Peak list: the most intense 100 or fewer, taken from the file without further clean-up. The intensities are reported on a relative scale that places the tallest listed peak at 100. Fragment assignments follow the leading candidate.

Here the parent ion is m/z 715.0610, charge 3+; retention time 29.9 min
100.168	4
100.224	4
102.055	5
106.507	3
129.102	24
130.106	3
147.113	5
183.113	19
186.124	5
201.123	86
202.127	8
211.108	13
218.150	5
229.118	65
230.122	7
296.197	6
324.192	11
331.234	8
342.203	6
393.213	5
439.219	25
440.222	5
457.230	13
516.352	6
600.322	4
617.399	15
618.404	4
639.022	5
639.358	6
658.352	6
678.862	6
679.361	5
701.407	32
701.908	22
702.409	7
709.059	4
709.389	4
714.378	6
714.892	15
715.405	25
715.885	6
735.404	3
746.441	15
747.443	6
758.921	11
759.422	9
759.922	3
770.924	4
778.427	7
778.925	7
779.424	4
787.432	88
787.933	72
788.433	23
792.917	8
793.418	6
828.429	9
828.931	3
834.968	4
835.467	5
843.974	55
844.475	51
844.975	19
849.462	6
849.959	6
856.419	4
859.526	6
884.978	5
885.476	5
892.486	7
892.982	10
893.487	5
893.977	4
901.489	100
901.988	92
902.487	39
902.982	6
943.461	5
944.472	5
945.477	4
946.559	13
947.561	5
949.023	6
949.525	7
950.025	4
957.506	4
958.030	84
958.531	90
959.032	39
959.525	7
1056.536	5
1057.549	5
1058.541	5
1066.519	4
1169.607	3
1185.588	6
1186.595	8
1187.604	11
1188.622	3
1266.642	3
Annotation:
147.113  y1 +K
218.150  y2 +A
331.234  y3 +L
516.352  y5 +GK
617.399  y6 +T
746.441  y7 +E
859.526  y8 +I
946.559  y9 +S
701.407  y13^2+
758.921  y14^2+ +D
787.432  y15^2+ +G
843.974  y16^2+ +L
901.489  y17^2+ +D
958.030  y18^2+ +I
639.022  y18^3+
229.118  b2 +EV
342.203  b3 +I
457.230  b4 +D
129.102  y1-H2O
778.427  y15-H2O^2+
834.968  y16-H2O^2+
835.467  y16-NH3^2+
892.486  y17-H2O^2+
892.982  y17-NH3^2+
949.023  y18-H2O^2+
211.108  b2-H2O
324.192  b3-H2O
439.219  b4-H2O
1066.519  b10-H2O
1266.642  b12-H2O
102.055  a1
201.123  a2
709.059  precursor-H2O^3+
186.124  int GK
130.106  y1-H2O iso1
202.127  a2 iso1
230.122  b2 iso1
440.222  b4-H2O iso1
618.404  y6 iso1
639.358  y18^3+ iso1
701.908  y13^2+ iso1
702.409  y13^2+ iso2
709.389  precursor-H2O^3+ iso1
747.443  y7 iso1
759.422  y14^2+ iso1
759.922  y14^2+ iso2
778.925  y15-H2O^2+ iso1
779.424  y15-H2O^2+ iso2
787.933  y15^2+ iso1
788.433  y15^2+ iso2
844.475  y16^2+ iso1
844.975  y16^2+ iso2
893.487  y17-NH3^2+ iso1
901.988  y17^2+ iso1
902.487  y17^2+ iso2
902.982  y17^2+ iso3
947.561  y9 iso1
949.525  y18-H2O^2+ iso1
950.025  y18-H2O^2+ iso2
958.531  y18^2+ iso1
959.032  y18^2+ iso2
959.525  y18^2+ iso3
First choice: EVIDLGDGREISIETGKLAK
Estimated probability: 0.99
Formula: C92H159N25O33; Theoretical neutral mass: 2142.1532 Da; Error: +3.7 ppm; Matched intensity: 84%; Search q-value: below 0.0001; Protein match: Polyribonucleotide nucleotidyltransferase (pnp, F0RB86); Location: 8-27; Organism: Cellulophaga lytica; Precursor neutral mass: 2142.161 Da

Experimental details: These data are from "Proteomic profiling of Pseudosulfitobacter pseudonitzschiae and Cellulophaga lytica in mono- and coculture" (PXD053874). The study covers Cellulophaga lytica and Pseudosulfitobacter pseudonitzschiae. Recorded for this sample: material: cells from agar colonies; medium: RMAR agar (1.2% agar). Proteins were cut into peptides with trypsin. Instrument used: Orbitrap Exploris 480. Fragmentation used: HCD.